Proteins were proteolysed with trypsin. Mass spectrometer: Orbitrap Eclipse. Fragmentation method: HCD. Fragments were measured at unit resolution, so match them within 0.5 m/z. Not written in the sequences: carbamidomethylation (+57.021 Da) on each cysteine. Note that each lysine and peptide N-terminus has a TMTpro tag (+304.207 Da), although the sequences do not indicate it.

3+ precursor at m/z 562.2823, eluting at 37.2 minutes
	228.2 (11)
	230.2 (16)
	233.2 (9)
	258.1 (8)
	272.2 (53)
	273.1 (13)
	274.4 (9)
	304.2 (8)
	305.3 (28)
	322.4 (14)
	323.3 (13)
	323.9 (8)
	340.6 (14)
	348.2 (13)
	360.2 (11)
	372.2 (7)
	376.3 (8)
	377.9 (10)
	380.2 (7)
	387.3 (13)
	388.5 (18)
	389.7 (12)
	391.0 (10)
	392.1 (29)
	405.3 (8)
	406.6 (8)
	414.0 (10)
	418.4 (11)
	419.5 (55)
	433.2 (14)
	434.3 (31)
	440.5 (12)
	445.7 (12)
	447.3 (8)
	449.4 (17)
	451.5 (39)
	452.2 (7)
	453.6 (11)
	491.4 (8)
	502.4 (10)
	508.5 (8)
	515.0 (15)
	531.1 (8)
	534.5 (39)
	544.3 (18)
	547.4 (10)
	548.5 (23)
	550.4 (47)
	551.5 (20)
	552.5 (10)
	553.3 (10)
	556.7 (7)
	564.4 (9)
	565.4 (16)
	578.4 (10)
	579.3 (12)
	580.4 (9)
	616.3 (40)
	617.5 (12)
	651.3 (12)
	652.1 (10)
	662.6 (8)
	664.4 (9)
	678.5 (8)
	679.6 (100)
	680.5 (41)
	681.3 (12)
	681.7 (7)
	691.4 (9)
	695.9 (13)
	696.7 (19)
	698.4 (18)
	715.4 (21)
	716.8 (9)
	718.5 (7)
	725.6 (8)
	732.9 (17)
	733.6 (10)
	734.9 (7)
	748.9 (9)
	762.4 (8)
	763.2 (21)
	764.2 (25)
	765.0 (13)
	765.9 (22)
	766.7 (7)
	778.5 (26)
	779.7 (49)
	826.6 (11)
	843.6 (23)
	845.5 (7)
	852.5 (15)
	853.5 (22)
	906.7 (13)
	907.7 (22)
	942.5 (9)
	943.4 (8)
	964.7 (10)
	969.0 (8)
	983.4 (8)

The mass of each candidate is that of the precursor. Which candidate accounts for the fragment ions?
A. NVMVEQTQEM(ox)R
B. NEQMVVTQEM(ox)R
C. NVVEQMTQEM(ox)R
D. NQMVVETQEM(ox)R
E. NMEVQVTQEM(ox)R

Chosen: E (NMEVQVTQEM(ox)R). Per candidate, the matched b and y ions number 7 for A, 10 for B, 9 for C, 9 for D and 12 for E.

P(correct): 99%
Fragment assignments: {"y2": 322.4, "y3": 451.5, "y4": 579.3, "y6": 779.7, "y7": 907.7, "b1": 419.5, "b2": 550.4, "b3": 679.6, "b4": 778.5, "b5": 906.7, "precursor-H2O+++": 556.7, "b2 13C": 551.5}